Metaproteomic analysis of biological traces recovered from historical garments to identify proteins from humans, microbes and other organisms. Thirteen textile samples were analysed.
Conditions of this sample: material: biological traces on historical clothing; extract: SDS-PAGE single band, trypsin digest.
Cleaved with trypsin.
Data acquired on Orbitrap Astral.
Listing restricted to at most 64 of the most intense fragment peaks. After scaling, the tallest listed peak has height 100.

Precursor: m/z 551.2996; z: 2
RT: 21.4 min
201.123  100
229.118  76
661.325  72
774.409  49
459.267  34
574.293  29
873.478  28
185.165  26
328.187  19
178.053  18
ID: DIVLSDANVR
Probability correct: 99%
Mods: none
Molecular formula: C46H80N14O17
Error: +1.9 ppm
Backbone bonds with an ion: 5 of 9
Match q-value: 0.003
Cleavage: one end was not made by the enzyme
Order taken from the database: D1-I2, A7-R10
Annotation: 201.123 is a(2), 229.118 is b(2), 661.325 is y(6), 774.409 is y(7), 459.267 is y(4), 574.293 is y(5), 873.478 is y(8), 328.187 is b(3)